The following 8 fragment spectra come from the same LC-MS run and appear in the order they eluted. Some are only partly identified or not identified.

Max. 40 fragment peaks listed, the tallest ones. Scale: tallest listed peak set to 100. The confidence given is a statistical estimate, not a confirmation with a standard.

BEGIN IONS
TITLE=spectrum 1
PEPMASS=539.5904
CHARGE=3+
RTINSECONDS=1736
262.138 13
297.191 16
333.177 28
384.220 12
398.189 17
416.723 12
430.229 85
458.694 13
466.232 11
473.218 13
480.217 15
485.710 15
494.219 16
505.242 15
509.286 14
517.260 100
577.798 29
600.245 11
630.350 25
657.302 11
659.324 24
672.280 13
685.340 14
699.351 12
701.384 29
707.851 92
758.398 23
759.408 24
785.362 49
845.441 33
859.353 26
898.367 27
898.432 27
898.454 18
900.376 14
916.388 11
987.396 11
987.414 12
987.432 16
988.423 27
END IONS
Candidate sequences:
1. SDPYHATSGALSPAKD [0.99]
Peaks accounted for: 262.138 y2, 297.191 internal PAK, 333.177 y3, 430.229 y4, 458.694 b9 2+, 473.218 internal YHAT, 494.219 b10 2+, 517.260 y5, 577.798 y12 2+, 600.245 b5, 630.350 y6, 657.302 internal PYHATS, 659.324 y13 2+, 699.351 y14-NH3 2+, 701.384 y7, 707.851 y14 2+, 758.398 y8, 845.441 y9, 859.353 b8, 898.367 b9-H2O, 916.388 b9, 987.414 b10

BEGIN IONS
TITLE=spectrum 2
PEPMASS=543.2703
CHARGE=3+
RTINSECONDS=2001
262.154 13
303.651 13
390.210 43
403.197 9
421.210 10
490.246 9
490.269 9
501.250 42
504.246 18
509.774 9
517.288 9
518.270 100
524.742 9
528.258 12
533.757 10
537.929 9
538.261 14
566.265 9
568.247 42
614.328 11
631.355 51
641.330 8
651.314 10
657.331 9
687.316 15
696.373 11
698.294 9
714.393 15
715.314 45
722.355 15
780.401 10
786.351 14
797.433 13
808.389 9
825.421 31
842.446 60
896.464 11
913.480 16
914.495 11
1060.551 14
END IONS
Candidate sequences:
1. KYEM(ox)FAQT(-h2o)LQQSR [0.90]
Peaks accounted for: 262.154 y2, 390.210 y3, 403.197 b3-H2O, 421.210 b3, 501.250 y4-NH3, 504.246 b4-CH4SO, 518.270 y4, 568.247 b4, 614.328 y5-NH3, 631.355 y5, 651.314 b5-CH4SO, 687.316 a5, 696.373 y6-H2O, 698.294 b5-NH3, 714.393 y6, 715.314 b5, 722.355 b6-CH4SO, 786.351 b6, 825.421 y7-NH3, 842.446 y7, 896.464 y8-NH3, 913.480 y8, 1060.551 y9

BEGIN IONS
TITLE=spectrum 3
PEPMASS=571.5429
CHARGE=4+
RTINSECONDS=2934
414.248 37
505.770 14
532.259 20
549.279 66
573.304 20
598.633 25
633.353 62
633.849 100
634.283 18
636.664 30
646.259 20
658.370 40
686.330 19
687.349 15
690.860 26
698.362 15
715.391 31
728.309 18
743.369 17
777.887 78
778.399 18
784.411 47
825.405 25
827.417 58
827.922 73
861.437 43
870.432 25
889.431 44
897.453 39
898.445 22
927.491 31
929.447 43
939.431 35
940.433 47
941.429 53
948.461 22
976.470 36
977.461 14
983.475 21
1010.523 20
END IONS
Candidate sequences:
1. AQLLGM(ox)VC(pam)DVRPQVHPNYR [0.90]
Peaks accounted for: 505.770 y8 2+, 532.259 y4-NH3, 549.279 y4, 633.353 y10 2+, 686.330 y5, 690.860 y11 2+, 777.887 y12 2+, 827.417 y13 2+, 827.922 y13 2+ M+1, 897.453 y15-CH4SO 2+, 929.447 y15 2+, 977.461 y16-NH3 2+, 1010.523 y8

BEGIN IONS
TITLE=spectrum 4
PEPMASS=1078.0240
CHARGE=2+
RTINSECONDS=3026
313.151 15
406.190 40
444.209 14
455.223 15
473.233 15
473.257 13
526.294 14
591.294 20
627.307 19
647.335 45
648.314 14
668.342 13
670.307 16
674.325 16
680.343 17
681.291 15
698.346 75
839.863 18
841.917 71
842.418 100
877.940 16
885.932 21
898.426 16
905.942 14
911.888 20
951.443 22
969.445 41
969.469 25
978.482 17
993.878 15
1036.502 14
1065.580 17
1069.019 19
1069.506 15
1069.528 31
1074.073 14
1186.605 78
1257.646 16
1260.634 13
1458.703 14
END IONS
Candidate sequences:
1. SLAGGSPGAAEAPGSAQVAGLC(pam)GR [0.90]
Peaks accounted for: 313.151 internal SPGA, 406.190 y3, 455.223 b6-H2O, 473.233 b6, 627.307 b8, 647.335 y6, 680.343 b9-H2O, 698.346 b9, 841.917 y18 2+, 842.418 y18 2+ M+1, 898.426 b11, 951.443 b12-H2O, 969.469 b12, 1069.019 precursor-H2O 2+, 1069.528 precursor-NH3 2+, 1186.605 y12, 1257.646 y13

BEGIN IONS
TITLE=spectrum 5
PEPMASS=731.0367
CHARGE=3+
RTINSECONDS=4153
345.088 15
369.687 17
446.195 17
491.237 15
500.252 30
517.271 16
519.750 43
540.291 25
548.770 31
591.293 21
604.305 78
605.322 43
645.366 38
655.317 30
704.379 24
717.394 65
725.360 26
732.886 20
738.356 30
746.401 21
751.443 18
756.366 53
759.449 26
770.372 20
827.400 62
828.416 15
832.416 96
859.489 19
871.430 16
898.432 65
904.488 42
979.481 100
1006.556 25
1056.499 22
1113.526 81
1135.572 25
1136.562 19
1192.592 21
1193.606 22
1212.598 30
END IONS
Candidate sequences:
1. LSDVAHGVWIGGVACEPLPDR [0.35]
Peaks accounted for: 491.237 y9-H2O 2+, 519.750 y10-H2O 2+, 1056.499 y10, 1113.526 y11, 1135.572 b11, 1192.592 b12, 1193.606 b12 M+1

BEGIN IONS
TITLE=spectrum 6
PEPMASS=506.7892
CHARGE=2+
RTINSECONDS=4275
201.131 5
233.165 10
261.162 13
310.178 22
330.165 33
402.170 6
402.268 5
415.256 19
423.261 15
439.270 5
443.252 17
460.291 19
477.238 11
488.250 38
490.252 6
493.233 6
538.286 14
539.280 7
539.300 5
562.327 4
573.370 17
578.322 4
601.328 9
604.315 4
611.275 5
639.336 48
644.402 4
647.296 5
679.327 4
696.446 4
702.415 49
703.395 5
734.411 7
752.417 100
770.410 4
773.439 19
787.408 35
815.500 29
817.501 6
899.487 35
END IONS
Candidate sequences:
1. LFLTDLYK [0.99]
Peaks accounted for: 233.165 a2, 261.162 b2, 310.178 y2, 330.165 internal LTD, 423.261 y3, 443.252 internal LTDL, 477.238 internal FLTD, 493.233 internal TDLY, 538.286 y4, 639.336 y5, 703.395 b6, 734.411 y6-H2O, 752.417 y6, 899.487 y7

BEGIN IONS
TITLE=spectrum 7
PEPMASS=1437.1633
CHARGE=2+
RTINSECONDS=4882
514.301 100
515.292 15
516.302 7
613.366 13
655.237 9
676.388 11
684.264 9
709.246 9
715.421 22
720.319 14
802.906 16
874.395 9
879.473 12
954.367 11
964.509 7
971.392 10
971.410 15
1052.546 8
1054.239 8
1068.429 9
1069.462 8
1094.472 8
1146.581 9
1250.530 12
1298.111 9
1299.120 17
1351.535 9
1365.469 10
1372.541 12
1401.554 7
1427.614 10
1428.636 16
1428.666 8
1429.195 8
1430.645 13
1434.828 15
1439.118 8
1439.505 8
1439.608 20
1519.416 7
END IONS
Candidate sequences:
1. YN(deam)EENYGVVSTYDSSLSSYTVPLER [0.25]
2. YNEENYGVVSTYDSSLSSYTVPLER picked at isotope +1 [0.15]
3. YNEEN(deam)YGVVSTYDSSLSSYTVPLER [0.15]
Peaks accounted for for the first candidate: 514.301 y4, 613.366 y5, 964.509 y8, 1069.462 b9, 1298.111 y23 2+, 1428.636 precursor-NH3 2+

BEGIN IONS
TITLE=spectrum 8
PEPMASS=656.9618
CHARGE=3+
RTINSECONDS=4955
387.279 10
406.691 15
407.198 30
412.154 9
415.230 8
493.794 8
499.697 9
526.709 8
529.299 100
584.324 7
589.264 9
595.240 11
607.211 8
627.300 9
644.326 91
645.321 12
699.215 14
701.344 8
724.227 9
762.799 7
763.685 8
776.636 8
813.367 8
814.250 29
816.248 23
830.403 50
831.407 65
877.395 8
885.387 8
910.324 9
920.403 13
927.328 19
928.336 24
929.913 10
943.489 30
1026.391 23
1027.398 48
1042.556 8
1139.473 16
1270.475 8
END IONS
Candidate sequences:
1. ISVGSDSDLVIWDPDAVK + an iron(III) ion in place of three protons (+52.911 Da) (site open) [0.40]
Peaks accounted for: 407.198 y7-NH3 2+, 529.299 y5, 627.300 y6-NH3, 644.326 y6, 699.215 b7, 814.250 b8, 830.403 y7, 927.328 b9, 943.489 y8, 1026.391 b10, 1042.556 y9, 1139.473 b11

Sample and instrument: Sample source (organism): Homo sapiens. Recorded for this sample: material: cerebral cortex; clinical group: chronic traumatic encephalopathy; extract: sarkosyl-insoluble fraction. Digestion enzyme: trypsin. Data acquired on timsTOF Pro.